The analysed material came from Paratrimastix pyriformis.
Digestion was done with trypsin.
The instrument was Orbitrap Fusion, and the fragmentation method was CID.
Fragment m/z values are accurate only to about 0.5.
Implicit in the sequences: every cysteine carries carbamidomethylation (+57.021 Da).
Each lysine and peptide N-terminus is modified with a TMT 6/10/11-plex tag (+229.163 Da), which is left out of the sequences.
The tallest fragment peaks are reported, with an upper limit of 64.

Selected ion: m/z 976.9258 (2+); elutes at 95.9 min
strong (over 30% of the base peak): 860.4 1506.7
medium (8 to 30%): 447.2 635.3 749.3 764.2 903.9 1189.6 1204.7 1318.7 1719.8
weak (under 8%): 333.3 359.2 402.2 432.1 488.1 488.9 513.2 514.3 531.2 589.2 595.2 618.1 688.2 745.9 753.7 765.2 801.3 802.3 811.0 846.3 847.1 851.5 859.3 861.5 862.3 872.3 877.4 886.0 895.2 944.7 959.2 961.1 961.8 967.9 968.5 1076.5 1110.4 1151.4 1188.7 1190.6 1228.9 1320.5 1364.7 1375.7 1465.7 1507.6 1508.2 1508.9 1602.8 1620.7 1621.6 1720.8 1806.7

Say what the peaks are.
ion	m/z
y8-NH3	860.4
b11	1506.7
b9	1318.7
b8	1189.6
b4	749.3
b13	1719.8
y11	1204.7
y7	764.2
y4	447.2
y6	635.3
b7	1076.5
b12	1620.7
b3	589.2
b13 13C	1720.8
b11 13C	1507.6
y12	1364.7
y8-NH3 13C	861.5
b10	1375.7
b8 13C	1190.6
b14	1806.7
parent-H2O++	967.9
y8	877.4
b2	488.1
b12 13C	1621.6
y7 13C	765.2

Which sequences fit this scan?
EETCPDDIEGMNVSQ
Probability: 99%